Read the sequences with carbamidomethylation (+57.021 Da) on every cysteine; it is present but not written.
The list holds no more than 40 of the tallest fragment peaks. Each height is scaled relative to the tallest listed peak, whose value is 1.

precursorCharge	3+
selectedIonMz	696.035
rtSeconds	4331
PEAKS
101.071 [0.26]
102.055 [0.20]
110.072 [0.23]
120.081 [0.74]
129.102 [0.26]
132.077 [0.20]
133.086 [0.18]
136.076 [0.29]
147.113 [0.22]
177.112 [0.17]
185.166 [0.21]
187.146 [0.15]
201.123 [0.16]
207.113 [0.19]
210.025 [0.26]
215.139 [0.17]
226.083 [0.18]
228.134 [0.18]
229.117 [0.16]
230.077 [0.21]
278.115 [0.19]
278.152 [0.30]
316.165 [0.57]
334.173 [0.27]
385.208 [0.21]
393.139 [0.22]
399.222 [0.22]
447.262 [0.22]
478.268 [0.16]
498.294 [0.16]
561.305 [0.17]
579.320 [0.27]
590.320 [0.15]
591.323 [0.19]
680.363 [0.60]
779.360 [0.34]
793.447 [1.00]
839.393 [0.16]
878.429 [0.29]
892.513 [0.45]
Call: FSVINYDLNQVITTTVMK
Match probability: 99%
Molecular formula: C94H152N22O29S; Calculated mass: 2085.0816 Da; Explained intensity: 68%; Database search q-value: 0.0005; Neutral mass: 2085.083 Da; Residues the ladder does not order: F1-V3, Y6-D7, L8-Q10, T15-V16
Matched peaks: 101.071 = imm(Q); 120.081 = imm(F); 129.102 = y1-H2O+; 136.076 = imm(Y); 147.113 = y1+; 187.146 = int. IT-CO; 201.123 = int. TV; 207.113 = a2+; 215.139 = int. IT; 228.134 = int. IN; 229.117 = int. DL; 278.115 = int. NY; 278.152 = y2+; 316.165 = b3-H2O+; 334.173 = b3+; 393.139 = int. NYD; 447.262 = b4+; 478.268 = y4+; 561.305 = b5+; 579.320 = y5+; 680.363 = y6+; 793.447 = y7+; 839.393 = b7+; 892.513 = y8+

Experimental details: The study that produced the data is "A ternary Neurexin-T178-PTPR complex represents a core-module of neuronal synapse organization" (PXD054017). Species listed for the study: Mus musculus and Rattus norvegicus. The digest was prepared with trypsin.